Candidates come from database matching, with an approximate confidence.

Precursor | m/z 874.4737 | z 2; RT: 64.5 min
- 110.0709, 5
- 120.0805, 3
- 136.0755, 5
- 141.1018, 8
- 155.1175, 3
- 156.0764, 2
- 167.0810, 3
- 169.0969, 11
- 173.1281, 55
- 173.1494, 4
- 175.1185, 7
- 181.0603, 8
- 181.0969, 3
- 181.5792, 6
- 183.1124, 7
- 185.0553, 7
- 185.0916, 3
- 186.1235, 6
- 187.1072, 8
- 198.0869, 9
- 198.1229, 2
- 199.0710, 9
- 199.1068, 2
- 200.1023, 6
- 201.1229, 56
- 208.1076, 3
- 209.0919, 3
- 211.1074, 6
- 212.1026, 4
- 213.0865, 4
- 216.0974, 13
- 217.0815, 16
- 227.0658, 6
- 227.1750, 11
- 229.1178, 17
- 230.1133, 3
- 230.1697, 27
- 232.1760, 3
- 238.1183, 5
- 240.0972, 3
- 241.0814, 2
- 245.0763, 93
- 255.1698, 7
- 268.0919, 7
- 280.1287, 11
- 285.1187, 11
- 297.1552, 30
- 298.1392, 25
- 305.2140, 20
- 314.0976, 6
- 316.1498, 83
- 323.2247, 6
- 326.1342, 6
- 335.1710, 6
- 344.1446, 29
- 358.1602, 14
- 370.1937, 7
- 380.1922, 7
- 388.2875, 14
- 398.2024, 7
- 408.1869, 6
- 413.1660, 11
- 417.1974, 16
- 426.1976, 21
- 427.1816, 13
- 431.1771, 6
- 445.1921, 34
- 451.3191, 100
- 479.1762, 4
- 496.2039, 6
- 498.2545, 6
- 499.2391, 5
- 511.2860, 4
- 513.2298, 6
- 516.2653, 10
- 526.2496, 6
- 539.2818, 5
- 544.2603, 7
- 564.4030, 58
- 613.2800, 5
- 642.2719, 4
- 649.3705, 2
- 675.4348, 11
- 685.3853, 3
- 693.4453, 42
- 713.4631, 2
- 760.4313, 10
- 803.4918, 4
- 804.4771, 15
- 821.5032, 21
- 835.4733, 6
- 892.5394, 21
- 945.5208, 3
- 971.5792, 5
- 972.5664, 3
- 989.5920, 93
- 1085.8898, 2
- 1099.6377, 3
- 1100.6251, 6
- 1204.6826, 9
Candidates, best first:
  SLDEVSQPAQELK(+304.21) (99%)
Mods: a TMTpro tag on K13; Chemical formula: C69[13C]7H127N17[15N]2O27; Calculated mass: 1746.9324 Da; Mass error: +0.2 ppm; Cleavages seen: 10 of 12; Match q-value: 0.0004; Protein: Collagen alpha-3(VI) chain (Col6a3, E9PWQ3); Residues: 560-572; Organism: Mus musculus; Observed mass: 1746.933 Da; Order not shown by the fragments: S1-L2, S6-Q7
Assigned peaks: y1 = 451.3191, y2 = 564.4030, y3 = 693.4453, y4 = 821.5032, y5 = 892.5394, y6 = 989.5920, y8 = 1204.6826, b2 = 201.1229, b3 = 316.1498, b4 = 445.1921, b5 = 544.2603, y3-H2O = 675.4348, y4-H2O = 803.4918, y4-NH3 = 804.4771, y6-H2O = 971.5792, y6-NH3 = 972.5664, y7-H2O = 1099.6377, y7-NH3 = 1100.6251, b2-H2O = 183.1124, b3-H2O = 298.1392, b4-H2O = 427.1816, b5-H2O = 526.2496, b6-H2O = 613.2800, a2 = 173.1281, a4 = 417.1974, a5 = 516.2653, int. PA-CO = 141.1018, int. PA = 169.0969, int. VS = 187.1072, int. SQ-H2O = 198.0869, int. AQ = 200.1023, int. SQ = 216.0974, int. DE-CO = 217.0815, int. DE-H2O = 227.0658, int. LD = 229.1178, int. DE = 245.0763, int. QPA = 297.1552, int. DEV-H2O = 326.1342, int. DEV = 344.1446, int. LDE = 358.1602, int. PAQE = 426.1976, int. DEVS = 431.1771, int. PAQEL = 539.2818, whole tag = 305.2140

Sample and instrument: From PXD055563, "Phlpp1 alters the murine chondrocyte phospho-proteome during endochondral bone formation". The biological source of the sample is Mus musculus. Sample details: material: chondrocytes; extract: total protein (unenriched); fraction: 10. Cleaved with trypsin. Acquired on Orbitrap Fusion Lumos.